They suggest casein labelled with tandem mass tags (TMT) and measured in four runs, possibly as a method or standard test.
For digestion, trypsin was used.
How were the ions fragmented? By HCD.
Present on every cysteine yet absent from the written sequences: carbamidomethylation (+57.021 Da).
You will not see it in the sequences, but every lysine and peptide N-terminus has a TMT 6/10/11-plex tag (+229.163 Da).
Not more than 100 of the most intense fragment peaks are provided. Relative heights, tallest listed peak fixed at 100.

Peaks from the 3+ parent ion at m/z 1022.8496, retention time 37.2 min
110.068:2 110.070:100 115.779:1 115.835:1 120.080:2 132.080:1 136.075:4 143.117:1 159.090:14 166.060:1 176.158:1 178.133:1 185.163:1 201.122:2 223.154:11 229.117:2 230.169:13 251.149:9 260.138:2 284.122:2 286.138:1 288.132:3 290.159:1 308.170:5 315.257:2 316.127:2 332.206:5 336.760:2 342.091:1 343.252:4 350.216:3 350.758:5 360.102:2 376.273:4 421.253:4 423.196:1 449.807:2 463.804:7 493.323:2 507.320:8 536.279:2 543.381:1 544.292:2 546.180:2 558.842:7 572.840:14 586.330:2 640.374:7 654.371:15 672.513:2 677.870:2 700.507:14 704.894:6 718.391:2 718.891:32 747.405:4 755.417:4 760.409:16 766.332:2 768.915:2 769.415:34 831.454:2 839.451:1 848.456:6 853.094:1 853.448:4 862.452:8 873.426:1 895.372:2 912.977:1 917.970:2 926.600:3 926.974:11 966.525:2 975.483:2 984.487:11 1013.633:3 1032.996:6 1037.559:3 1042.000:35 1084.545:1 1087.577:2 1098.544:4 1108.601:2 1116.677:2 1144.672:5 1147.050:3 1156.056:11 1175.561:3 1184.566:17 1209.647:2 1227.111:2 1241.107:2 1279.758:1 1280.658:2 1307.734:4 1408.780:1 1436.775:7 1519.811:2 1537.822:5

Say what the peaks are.
imm(H) (110.070), imm(F) (120.080), imm(Y) (136.075), imm(W) (159.090), internal-DL-CO (201.122), internal-IH-CO (223.154), internal-DL (229.117), cleaved tag (230.169), internal-IH (251.149), internal-TW-CO (260.138), internal-LDG (286.138), internal-TW (288.132), internal-GIH (308.170), a1 (315.257), internal-WE (316.127), internal-EDD-H2O (342.091), b1 (343.252), internal-HIV (350.216), b2++ (350.758), internal-EDD (360.102), internal-GIHI (421.253), internal-DGIH (423.196), b4++ (463.804), b5++ (507.320), internal-WEDD (546.180), b6++ (572.840), y5 (586.330), b7++ (654.371), a2 (672.513), b2 (700.507), b8++ (718.891), b9-H2O++ (760.409), b9++ (769.415), y8-H2O (853.448), b10++ (862.452), b11-H2O++ (917.970), b4 (926.600), b11++ (926.974), y9-H2O (966.525), b12-H2O++ (975.483), b12++ (984.487), b5 (1013.633), b13-H2O++ (1032.996), b13++ (1042.000), b14++ (1098.544), a6 (1116.677), b6 (1144.672), b15-H2O++ (1147.050), b15++ (1156.056), b16-H2O++ (1175.561), b16++ (1184.566), b17++ (1241.107), b7 (1307.734), a8 (1408.780), b8 (1436.775), b9-H2O (1519.811), b9 (1537.822)

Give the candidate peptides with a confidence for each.
LKPESMYETWEDDLDGIHIVAF (99%)

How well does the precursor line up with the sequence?
Theoretical m/z 1022.8560; mass error -6.3 ppm.